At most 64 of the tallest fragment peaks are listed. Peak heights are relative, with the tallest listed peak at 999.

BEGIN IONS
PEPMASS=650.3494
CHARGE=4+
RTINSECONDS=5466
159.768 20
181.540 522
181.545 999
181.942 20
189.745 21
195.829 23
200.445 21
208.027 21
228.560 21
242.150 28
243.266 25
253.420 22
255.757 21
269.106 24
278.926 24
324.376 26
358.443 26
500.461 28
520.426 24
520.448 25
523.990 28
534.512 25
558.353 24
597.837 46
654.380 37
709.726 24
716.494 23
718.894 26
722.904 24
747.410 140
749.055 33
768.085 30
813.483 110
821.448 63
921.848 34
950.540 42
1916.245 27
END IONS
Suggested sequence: AGLLGEGVFNFGELLMHPVLESLR
Estimated confidence: 90%
Formula: C119H188N30O33S; Calculated monoisotopic mass: 2597.3676 Da; Mass error: +0.4 ppm; Intensity explained: 16%; Cleavages seen: 7 of 23; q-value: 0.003; Taxon: Homo sapiens; Peptide ends: one end was not made by the enzyme; Order taken from the database: A1-L3, L4-F11, L15-M16, P18-R24
Labelled peaks: 813.483: y7; 950.540: y8; 597.837: y10(2+); 654.380: y11(2+); 718.894: y12(2+); 747.410: y13(2+); 242.150: b3

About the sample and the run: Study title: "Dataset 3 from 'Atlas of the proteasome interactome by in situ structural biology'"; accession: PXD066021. The origin of the sample is Homo sapiens. The sample: strain: HCT116; material: cells; genotype: RPN11 biotin-TEV tagged knock-in; treatment: in situ SDA UV crosslinking. The proteins had been digested by trypsin. The spectra were recorded on Orbitrap Eclipse.